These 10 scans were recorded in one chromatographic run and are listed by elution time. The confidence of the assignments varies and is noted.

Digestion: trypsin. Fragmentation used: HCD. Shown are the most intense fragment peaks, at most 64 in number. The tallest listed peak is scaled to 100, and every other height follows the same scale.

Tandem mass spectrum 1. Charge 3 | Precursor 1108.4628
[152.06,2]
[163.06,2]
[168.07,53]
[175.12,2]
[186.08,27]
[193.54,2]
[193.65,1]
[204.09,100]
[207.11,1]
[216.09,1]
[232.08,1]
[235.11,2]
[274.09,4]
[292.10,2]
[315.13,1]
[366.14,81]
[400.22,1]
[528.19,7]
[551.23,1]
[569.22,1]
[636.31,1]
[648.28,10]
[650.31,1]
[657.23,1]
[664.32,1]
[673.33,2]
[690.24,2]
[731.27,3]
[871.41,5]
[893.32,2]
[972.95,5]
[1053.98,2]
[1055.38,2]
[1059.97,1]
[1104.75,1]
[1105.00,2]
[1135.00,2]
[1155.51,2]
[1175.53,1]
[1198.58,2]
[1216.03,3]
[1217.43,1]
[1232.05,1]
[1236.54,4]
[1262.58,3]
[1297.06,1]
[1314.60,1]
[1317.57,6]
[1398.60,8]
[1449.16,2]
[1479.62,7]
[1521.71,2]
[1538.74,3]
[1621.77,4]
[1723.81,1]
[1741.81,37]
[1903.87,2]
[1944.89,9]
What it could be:
1. AYVC[+57.0215]GIQNSVSANR plus an N-glycan near 1785 Da; its composition is open: highly likely, 90%
Peak assignments:
HexNAc oxonium	204.09
HexHexNAc oxonium	366.14
HexNAc-2H2O oxonium	168.07
Y1	1741.81
HexNAc-H2O oxonium	186.08
Y2	1944.89
Hex2HexNAc oxonium	528.19
Y1(2+)	871.41
Y2(2+)	972.95
Y0	1538.74
Y5(2+)	1216.03
Y3(2+)	1053.98
Y4(2+)	1135.00
y1	175.12
b2	235.11
a2	207.11
b6	664.32
b5	551.23
a6	636.31

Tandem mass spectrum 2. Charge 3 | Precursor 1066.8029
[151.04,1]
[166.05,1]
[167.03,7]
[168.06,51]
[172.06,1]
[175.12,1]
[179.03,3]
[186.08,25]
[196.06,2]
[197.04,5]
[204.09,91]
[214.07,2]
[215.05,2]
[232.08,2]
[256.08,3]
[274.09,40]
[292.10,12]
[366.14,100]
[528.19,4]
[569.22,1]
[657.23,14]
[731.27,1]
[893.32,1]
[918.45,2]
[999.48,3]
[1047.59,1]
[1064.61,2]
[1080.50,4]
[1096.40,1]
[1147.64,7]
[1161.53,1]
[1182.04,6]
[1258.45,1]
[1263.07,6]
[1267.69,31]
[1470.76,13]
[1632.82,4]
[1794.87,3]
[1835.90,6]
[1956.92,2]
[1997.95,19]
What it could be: not identified

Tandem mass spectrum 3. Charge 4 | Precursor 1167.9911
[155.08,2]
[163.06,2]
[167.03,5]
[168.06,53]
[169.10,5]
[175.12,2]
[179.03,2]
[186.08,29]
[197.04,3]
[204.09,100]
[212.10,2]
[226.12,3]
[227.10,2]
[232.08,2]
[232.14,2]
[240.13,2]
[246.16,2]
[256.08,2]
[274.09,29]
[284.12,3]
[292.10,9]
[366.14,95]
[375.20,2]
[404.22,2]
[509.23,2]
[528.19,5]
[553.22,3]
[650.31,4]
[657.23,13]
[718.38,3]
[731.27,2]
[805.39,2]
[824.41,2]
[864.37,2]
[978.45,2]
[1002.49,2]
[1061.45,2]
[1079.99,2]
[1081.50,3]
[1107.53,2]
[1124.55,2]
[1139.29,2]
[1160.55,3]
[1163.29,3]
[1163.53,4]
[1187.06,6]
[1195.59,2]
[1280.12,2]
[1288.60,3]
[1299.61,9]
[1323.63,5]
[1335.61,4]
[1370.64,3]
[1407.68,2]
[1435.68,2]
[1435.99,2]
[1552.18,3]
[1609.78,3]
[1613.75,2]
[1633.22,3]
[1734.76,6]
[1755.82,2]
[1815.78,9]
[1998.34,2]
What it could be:
1. ITPNNNGTYAC[+57.0215]FVSNLATGR carrying about 2499 Da of N-glycan of unsettled composition: highly likely, 90%
Peak assignments:
HexNAc oxonium	204.09
HexHexNAc oxonium	366.14
HexNAc-2H2O oxonium	168.06
HexNAc-H2O oxonium	186.08
Y1(2+)	1187.06
Hex2HexNAc oxonium	528.19
Y2(2+)	1288.60
y7	718.38
y1	175.12
y10-NH3	1107.53
y4	404.22
y11	1195.59
y10	1124.55
y15-NH3	1613.75
y18(2+)	978.45
y2	232.14
PN internal	212.10

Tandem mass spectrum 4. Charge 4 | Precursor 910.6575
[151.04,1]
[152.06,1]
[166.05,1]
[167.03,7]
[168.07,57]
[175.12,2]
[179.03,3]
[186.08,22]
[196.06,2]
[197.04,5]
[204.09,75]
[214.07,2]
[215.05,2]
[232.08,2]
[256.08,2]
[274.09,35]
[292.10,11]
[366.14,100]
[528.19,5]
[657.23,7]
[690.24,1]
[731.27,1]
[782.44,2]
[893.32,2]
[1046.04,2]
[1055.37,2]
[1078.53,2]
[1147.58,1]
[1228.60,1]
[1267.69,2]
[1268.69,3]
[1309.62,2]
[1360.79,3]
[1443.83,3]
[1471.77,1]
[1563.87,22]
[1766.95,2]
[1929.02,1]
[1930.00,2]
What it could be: not identified

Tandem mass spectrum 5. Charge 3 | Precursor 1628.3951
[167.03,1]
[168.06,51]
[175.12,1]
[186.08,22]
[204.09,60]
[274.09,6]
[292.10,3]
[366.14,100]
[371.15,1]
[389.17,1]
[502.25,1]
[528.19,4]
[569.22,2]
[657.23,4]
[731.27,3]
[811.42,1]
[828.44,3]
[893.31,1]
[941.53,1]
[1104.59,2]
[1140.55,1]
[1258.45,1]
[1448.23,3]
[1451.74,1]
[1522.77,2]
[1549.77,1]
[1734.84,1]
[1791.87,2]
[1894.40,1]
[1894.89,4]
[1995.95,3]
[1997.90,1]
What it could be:
1. SDSVILNVLYGPDAPTISPLNTSYR carrying about 2191 Da of N-glycan of unsettled composition: highly likely, 90%
Peak assignments:
HexHexNAc oxonium	366.14
HexNAc oxonium	204.09
HexNAc-2H2O oxonium	168.06
HexNAc-H2O oxonium	186.08
Hex2HexNAc oxonium	528.19
Y1(2+)	1448.23
b8	828.44
b10	1104.59
b4-H2O	371.15
b9	941.53
b5	502.25
Y2(2+)	1549.77
b4	389.17
b8-NH3	811.42
y1	175.12
y16-NH3	1734.84

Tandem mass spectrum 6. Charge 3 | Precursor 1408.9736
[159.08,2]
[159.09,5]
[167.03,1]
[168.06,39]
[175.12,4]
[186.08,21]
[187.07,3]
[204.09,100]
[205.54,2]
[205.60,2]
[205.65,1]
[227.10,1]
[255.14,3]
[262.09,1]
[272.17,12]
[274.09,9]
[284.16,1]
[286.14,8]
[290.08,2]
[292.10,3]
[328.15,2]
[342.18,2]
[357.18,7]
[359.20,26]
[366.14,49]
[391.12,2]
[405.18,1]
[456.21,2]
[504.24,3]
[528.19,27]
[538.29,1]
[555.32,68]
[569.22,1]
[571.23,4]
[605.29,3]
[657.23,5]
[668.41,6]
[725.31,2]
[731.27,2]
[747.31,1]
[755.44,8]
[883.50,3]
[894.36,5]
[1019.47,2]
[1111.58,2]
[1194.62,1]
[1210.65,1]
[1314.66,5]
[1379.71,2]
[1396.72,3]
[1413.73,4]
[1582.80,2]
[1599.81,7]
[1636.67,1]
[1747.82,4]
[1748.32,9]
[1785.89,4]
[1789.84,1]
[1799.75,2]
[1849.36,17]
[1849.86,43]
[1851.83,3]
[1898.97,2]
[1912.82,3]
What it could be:
1. DAVAFTC[+57.0215]EPETQDATYLWWVNNQSLPVSPR with an N-glycan of about 730 Da, composition not settled: highly likely, 90%
Peak assignments:
HexNAc oxonium	204.09
y5	555.32
HexHexNAc oxonium	366.14
Y1(2+)+i	1849.86
HexNAc-2H2O oxonium	168.06
Hex2HexNAc oxonium	528.19
y3	359.20
HexNAc-H2O oxonium	186.08
Y1(2+)	1849.36
y2	272.17
Y0(2+)+i	1748.32
y7	755.44
b3	286.14
b4	357.18
y6	668.41
b8	894.36
immonium W	159.09
y1	175.12
Y0(2+)	1747.82
PETQD internal	571.23
y8	883.50
b2	187.07
b17	1912.82
b5	504.24
y2-NH3	255.14
y12	1396.72
b6	605.29
y10	1111.58
y13	1582.80
PETQ internal	456.21
y3-NH3	342.18
b16	1799.75
C[+57.0215]E internal	290.08
y12-NH3	1379.71
a2	159.08
TC[+57.0215]E internal	391.12
PET internal	328.15
EP internal	227.10
y5-NH3	538.29
TC[+57.0215] internal	262.09
PVS internal	284.16
y11	1210.65
b15	1636.67
b7-H2O	747.31

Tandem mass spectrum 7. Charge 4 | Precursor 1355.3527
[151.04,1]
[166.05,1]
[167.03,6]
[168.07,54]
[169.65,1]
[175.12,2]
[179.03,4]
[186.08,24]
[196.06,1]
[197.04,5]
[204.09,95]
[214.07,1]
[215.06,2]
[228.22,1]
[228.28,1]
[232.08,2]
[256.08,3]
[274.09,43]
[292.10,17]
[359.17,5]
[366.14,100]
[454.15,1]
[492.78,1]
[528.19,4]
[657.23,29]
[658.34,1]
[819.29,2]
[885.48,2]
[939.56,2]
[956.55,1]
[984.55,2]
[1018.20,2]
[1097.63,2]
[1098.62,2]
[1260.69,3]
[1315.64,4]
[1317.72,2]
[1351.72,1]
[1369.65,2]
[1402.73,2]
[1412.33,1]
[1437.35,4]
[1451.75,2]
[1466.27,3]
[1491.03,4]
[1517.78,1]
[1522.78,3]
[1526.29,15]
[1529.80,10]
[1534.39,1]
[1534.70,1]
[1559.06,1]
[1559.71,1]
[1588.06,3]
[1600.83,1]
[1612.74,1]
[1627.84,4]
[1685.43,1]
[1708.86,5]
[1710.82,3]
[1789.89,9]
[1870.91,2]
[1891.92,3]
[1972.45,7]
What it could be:
1. RSDSVILNVLYGPDAPTISPLN[+2569.9046]TSYR: highly likely, 90%
Elemental formula: C224H361N41O112
Explained intensity: 82%
Peak assignments:
HexHexNAc oxonium	366.14
HexNAc oxonium	204.09
HexNAc-2H2O oxonium	168.07
NeuAc-H2O oxonium	274.09
HexHexNAcNeuAc oxonium	657.23
HexNAc-H2O oxonium	186.08
NeuAc oxonium	292.10
Y1(2+)	1526.29
b14	1529.80
Y4(2+)	1789.89
b3	359.17
Y3(2+)	1708.86
Hex2HexNAc oxonium	528.19
b11	1260.69
b10	1097.63
y1	175.12
b9	984.55
Y5(2+)	1870.91
b8	885.48
b12	1317.72
b15	1600.83
b9(2+)	492.78
a9	956.55

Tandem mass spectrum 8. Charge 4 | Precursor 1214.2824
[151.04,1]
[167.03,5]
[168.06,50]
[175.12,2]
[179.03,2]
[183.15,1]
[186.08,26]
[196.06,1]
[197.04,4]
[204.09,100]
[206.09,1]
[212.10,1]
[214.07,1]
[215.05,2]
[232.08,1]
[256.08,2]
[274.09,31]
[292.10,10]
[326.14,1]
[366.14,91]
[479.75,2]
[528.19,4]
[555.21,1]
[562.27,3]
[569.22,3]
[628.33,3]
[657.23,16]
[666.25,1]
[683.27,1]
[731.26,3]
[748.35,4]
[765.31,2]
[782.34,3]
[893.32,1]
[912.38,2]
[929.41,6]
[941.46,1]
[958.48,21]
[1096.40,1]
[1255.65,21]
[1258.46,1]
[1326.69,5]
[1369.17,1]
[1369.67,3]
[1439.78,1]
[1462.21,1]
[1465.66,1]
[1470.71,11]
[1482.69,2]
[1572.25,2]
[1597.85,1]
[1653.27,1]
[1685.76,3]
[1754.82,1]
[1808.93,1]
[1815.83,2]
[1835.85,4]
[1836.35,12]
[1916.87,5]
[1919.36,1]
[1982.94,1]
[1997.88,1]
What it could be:
1. NPNNDQVFPN[+2116.7564]GTLAPSIPIWGGSWR: highly likely, 90%
Elemental formula: C205H313N41O94
Explained intensity: 87%
Peak assignments:
HexNAc oxonium	204.09
HexHexNAc oxonium	366.14
HexNAc-2H2O oxonium	168.06
NeuAc-H2O oxonium	274.09
HexNAc-H2O oxonium	186.08
y8	958.48
y11	1255.65
HexHexNAcNeuAc oxonium	657.23
Y1(2+)	1470.71
NeuAc oxonium	292.10
b8	929.41
y12	1326.69
Hex2HexNAc oxonium	528.19
y6	748.35
b7	782.34
y5	562.27
y11(2+)	628.33
Y0(2+)+i	1369.67
Y2(2+)	1572.25
b8-NH3	912.38
b14	1482.69
y8(2+)	479.75
b7-NH3	765.31
y1	175.12
y15	1597.85
y17	1808.93
b6	683.27
y13	1439.78
b14-NH3	1465.66
Y0(2+)	1369.17
b3	326.14
y8-NH3	941.46
Y3(2+)	1653.27
b5	555.21
b6-NH3	666.25
b2	212.10

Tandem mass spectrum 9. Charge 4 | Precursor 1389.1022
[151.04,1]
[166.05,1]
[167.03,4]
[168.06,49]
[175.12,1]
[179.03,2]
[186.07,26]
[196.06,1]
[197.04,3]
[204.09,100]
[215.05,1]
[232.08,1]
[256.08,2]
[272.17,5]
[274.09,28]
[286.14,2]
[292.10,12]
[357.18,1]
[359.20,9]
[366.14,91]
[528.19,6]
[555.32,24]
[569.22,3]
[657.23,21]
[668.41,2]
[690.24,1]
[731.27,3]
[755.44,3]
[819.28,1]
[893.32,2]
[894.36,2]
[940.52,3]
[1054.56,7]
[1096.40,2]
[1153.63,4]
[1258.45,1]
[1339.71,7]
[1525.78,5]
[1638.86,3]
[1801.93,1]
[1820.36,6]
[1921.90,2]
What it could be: unidentified

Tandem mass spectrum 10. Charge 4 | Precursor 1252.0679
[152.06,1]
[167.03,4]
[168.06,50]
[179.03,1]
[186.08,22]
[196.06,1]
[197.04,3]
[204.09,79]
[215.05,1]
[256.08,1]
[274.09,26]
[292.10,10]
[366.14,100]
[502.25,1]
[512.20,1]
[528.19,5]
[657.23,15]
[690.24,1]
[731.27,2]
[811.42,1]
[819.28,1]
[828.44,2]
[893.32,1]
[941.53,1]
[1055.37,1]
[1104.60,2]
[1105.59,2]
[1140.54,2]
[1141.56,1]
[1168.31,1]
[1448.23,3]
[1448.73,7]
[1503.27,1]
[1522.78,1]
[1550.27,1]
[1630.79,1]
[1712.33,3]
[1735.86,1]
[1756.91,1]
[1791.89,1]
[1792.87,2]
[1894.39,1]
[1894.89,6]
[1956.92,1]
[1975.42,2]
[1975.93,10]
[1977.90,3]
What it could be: none found